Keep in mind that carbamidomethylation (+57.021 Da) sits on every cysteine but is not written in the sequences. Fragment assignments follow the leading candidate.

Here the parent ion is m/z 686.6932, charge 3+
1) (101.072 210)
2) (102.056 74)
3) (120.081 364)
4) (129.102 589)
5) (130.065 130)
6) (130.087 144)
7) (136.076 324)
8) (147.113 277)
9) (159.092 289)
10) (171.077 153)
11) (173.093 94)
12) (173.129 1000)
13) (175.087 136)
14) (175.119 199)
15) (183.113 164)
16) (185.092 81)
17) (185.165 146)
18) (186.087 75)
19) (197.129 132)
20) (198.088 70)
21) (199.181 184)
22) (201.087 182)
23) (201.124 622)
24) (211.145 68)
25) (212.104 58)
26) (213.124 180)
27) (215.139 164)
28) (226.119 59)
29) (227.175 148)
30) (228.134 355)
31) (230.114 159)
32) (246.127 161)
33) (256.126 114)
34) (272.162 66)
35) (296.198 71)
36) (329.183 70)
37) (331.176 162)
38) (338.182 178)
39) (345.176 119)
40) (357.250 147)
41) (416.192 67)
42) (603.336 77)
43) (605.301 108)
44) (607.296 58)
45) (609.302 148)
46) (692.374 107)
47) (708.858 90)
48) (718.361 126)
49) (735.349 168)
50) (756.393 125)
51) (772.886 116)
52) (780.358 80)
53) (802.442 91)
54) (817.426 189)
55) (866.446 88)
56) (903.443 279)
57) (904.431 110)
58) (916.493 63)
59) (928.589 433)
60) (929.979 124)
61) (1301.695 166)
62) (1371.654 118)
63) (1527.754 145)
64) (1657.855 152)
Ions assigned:
y1 +R	175.119
y4 +KNW	603.336
y5 +D	718.361
y6 +V	817.426
y7 +V	916.493
y11	1301.695
y12²⁺ +D	708.858
y13²⁺ +Q	772.886
y14 +L	1657.855
b2 +SL	201.124
b3 +A	272.162
y13-NH3	1527.754
b2-H2O	183.113
a2	173.129
internal-LNT	329.183
Q immonium	101.072
E immonium	102.056
W immonium	159.092
Best candidate: SLAELQDGLNTVVDKNWR
Chance of being right: 0.99
Next best: n/a
Modifications: none; Chemical formula: C89H144N26O30; Share of listed intensity explained: 34%; Source protein: Deoxyuridine triphosphatase, putative (Tb07.27E10.390, Q57ZH3); Stretches of unproven order: S1-L2, G8-T11, K15-W17

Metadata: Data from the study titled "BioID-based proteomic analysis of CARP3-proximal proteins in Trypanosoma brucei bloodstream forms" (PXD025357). Species of origin: Trypanosoma brucei. Experimental condition: material: cells; time: bloodstream form. Digestion enzyme: trypsin. For these measurements the instrument was Q Exactive. The peak lists were processed by MaxQuant, which moves fragments of known charge to their 1+ m/z.